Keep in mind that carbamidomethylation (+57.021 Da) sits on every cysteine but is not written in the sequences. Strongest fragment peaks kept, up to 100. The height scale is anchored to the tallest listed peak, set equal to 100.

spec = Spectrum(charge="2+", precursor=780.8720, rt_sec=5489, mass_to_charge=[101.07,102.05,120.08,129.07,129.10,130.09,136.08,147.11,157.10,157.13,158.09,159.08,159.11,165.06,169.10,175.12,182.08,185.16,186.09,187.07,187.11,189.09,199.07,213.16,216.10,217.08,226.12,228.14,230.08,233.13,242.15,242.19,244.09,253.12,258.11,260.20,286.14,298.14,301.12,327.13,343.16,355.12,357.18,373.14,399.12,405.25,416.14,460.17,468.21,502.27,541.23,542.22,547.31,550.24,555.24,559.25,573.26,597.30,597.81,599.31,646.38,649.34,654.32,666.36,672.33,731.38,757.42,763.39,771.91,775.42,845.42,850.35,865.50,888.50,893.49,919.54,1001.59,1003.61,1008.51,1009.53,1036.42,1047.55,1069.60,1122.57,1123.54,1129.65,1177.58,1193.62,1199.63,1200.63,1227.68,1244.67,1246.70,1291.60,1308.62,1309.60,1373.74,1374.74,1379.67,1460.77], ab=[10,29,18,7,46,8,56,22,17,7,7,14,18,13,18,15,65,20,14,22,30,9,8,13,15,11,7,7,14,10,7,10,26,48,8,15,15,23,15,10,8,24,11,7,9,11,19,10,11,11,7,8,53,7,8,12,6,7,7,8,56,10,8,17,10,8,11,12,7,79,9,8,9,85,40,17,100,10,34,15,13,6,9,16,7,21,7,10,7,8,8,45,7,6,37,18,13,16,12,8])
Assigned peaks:
182.08	y_1
253.12	y_2
242.19	b_2
405.25	b_3
666.36	b_5
893.49	b_7
1008.51	b_8
1122.57	b_9
597.30	b_10++
1308.62	b_11
1379.67	b_12
502.27	b_4-NH3
649.34	b_5-NH3
1291.60	b_11-NH3
343.16	int(NID)
416.14	int(DNAD)
120.08	F immonium
136.08	Y immonium
597.81	b_10++ 13C
Top candidate: KLYNFNIDNADAY
ID confidence: 99%
Modified residues: none | Formula: C71H101N17O23 | Explained intensity: 24% | Bond coverage: 9 of 12
Further peaks fit a co-eluting peptide: VSEDQLLEVGTEIK/2 at m/z 780.41, with y_1 147.11, b_2 187.11, y_2 260.20, y_5 547.31, y_7 775.42, y_8 888.50, y_9 1001.59, y_10 1129.65, y_11 1244.67

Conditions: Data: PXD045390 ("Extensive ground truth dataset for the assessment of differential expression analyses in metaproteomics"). For digestion, trypsin was used. Run on Orbitrap Exploris 480, fragmented with HCD.